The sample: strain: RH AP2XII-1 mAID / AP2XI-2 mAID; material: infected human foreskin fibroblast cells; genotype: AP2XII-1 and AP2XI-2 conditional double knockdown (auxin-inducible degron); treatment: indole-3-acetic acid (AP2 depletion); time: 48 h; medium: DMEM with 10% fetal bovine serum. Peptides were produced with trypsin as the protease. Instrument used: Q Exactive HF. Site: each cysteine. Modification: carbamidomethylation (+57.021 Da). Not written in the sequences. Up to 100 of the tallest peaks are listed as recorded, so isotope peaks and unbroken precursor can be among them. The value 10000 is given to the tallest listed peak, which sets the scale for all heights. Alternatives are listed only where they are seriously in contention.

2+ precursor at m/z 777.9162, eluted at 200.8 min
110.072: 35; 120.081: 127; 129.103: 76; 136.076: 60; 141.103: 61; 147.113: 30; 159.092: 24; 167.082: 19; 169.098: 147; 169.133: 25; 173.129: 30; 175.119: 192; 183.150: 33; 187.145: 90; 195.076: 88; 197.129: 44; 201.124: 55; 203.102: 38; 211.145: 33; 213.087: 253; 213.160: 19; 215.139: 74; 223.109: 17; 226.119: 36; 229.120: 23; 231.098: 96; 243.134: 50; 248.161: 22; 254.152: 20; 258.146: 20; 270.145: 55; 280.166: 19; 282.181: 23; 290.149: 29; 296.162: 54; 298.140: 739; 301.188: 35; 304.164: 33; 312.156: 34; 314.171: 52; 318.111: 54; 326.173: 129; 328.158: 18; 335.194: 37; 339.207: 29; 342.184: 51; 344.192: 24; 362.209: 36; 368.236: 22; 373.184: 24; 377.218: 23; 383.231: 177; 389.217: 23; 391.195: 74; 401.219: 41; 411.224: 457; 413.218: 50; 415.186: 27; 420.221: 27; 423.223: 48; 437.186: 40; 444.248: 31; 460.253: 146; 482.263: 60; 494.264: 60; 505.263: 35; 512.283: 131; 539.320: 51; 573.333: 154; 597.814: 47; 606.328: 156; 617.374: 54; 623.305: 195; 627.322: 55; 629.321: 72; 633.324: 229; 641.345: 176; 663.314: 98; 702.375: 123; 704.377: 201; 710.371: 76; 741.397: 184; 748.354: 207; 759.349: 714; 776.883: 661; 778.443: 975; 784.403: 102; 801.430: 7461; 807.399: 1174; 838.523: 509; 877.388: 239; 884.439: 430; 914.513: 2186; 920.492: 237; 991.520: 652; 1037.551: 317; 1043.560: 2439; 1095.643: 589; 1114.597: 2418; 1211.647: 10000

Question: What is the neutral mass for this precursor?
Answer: The calculation (m/z − 1.00728) × 2 returns 1553.818 Da.

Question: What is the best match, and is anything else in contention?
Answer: ETLPAELPMLAVDR
ID confidence: confident

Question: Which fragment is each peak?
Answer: PA-28 internal (141.103), PA internal (169.098), y(1) (175.119), LP-28 internal (183.150), TL-28 internal (187.145), TL-18 internal (197.129), a(2) (203.102), LP internal (211.145), b(2)-18 (213.087), TL internal (215.139), b(2) (231.098), EL internal (243.134), LPA internal (282.181), y(2) (290.149), AEL-18 internal (296.162), PAE internal (298.140), AEL internal (314.171), b(3)-18 (326.173), LPM internal (342.184), TLPA internal (383.231), y(3) (389.217), y(7)^2 (401.219), LPAE internal (411.224), b(4)-18 (423.223), y(4) (460.253), b(5)-18 (494.264), y(5) (573.333), y(11)-17^2 (597.814), y(11)^2 (606.328), b(6)-18 (623.305), PMLAVD internal (627.322), y(6) (704.377), y(7)-17 (784.403), y(7) (801.430), y(8) (914.513), y(9) (1043.560), y(10) (1114.597), y(11) (1211.647)
Another precursor seems to contribute: MEGFVAIPFADTTR (2+), giving b(3) (318.111), y(7) (807.399), y(8) (920.492), y(9) (991.520)